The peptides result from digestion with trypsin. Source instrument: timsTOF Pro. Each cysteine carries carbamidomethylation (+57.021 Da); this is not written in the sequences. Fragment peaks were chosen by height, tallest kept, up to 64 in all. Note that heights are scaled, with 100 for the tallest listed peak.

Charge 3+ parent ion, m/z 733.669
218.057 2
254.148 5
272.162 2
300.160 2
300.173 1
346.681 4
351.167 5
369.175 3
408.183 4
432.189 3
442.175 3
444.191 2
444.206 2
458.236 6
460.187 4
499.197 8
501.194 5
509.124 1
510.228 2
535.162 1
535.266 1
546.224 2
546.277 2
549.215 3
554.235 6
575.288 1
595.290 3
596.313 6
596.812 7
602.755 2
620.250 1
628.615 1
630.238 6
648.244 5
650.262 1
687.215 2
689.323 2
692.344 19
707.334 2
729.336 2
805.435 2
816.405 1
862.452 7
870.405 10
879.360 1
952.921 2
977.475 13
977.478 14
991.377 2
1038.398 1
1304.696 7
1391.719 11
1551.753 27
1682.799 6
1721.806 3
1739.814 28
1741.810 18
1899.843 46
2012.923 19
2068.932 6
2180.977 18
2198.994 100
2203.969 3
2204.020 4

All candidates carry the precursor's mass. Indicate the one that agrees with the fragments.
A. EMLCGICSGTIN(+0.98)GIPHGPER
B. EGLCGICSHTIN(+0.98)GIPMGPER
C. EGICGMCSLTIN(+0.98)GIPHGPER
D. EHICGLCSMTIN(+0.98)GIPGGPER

C fits best. Matches among the b and y ions: 8 for A, 8 for B, 19 for C and 1 for D.

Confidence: almost certain
Interpreted peaks: 2198.994 (parent), 1899.843 (y17), 1739.814 (y16), 1551.753 (y14), 692.344 (y6), 2012.923 (y18), 977.478 (y9), 1391.719 (y13), 870.405 (y16^2), 499.197 (b5-H2O), 862.452 (y8), 1304.696 (y12), 596.812 (y11^2 isotope), 596.313 (y11^2), 630.238 (b6-H2O), 458.236 (y4), 1682.799 (y15), 648.244 (b6), 346.681 (y6^2), 460.187 (b4), 442.175 (b4-H2O), 1721.806 (y16-H2O), 595.290 (y5), 432.189 (a4), 300.160 (b3), 805.435 (y7), 272.162 (a3), 620.250 (a6)